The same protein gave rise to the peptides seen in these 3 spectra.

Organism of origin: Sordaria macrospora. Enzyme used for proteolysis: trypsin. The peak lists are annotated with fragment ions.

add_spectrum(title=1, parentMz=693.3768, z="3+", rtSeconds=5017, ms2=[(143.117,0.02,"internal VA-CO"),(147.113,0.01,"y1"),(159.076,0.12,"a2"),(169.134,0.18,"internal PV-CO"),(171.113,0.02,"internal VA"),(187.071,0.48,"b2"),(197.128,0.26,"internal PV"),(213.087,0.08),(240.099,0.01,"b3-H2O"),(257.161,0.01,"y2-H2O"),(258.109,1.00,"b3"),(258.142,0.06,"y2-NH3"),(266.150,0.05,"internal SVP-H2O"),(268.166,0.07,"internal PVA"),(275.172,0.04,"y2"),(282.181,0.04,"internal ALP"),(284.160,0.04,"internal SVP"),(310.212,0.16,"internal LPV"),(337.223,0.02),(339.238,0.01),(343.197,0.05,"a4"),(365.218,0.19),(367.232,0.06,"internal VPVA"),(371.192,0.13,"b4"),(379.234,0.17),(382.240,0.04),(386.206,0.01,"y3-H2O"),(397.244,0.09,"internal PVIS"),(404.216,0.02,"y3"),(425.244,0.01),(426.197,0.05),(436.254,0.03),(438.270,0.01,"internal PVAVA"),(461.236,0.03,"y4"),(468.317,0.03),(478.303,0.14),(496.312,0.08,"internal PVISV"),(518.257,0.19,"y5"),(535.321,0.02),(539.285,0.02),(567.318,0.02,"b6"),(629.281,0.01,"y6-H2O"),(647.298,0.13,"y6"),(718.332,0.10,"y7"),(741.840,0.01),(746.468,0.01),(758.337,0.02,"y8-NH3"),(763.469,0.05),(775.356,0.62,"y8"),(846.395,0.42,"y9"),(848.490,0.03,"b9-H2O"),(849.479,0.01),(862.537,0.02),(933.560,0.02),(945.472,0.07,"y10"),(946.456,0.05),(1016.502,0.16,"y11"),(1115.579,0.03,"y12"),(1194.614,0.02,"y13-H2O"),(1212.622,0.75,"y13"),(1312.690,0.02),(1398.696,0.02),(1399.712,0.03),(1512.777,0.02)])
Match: DAALPVISVPVAVAGAEGGEQK
Confidence: 99%

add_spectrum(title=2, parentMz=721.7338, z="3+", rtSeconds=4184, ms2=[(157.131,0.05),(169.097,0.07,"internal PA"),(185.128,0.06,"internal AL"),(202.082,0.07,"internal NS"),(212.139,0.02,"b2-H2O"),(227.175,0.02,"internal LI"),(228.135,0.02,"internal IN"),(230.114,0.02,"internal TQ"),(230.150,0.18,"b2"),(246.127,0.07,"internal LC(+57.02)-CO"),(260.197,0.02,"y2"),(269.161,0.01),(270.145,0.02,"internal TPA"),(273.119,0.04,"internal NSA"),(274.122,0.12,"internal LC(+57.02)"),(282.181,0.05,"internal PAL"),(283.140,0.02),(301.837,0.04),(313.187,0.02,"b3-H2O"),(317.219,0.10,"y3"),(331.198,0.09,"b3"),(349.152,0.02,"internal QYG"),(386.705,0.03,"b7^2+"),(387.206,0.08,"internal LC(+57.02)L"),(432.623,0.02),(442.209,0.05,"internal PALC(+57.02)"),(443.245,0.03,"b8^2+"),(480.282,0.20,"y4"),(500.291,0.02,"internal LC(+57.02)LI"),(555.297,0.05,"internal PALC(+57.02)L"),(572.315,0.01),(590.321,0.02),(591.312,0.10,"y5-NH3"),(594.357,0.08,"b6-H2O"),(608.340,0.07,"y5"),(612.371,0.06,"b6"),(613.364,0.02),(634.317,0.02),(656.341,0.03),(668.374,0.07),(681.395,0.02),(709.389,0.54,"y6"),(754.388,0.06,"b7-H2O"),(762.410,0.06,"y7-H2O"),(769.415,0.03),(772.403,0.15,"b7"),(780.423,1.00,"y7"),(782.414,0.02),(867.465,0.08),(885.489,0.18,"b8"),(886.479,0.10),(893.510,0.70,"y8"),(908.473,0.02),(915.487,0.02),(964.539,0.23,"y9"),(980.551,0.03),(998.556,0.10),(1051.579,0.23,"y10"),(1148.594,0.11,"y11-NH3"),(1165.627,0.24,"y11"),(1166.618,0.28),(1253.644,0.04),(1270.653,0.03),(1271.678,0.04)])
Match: TKTPALC(+57.02)LINSAIATQYGLK
Confidence: 99%

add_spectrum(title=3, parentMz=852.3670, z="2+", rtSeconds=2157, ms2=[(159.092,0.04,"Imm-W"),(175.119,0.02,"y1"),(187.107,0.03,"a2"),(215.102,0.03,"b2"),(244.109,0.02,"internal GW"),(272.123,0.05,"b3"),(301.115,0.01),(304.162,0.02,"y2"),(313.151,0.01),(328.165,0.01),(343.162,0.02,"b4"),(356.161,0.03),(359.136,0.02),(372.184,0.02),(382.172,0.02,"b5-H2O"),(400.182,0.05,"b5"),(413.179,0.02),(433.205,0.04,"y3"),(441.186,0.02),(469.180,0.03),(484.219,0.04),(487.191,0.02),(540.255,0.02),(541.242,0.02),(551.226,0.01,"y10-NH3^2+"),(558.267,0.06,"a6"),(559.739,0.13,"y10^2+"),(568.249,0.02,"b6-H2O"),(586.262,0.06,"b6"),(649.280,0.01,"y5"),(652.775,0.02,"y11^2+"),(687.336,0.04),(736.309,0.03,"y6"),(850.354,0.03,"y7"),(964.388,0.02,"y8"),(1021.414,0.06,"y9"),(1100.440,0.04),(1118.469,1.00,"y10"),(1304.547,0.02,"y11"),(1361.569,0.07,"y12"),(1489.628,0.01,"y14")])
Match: DVGAGWPGNNSTDEER
Confidence: 99%

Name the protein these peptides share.
Chromatin remodeling complex subunit (SMACR_09332, A0A8S8ZGI1).

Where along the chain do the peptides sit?
DAALPVISVPVAVAGAEGGEQK (63-84), TKTPALCLINSAIATQYGLK (176-195), DVGAGWPGNNSTDEER (224-239).

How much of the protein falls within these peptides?
58 out of 754 residues (8%).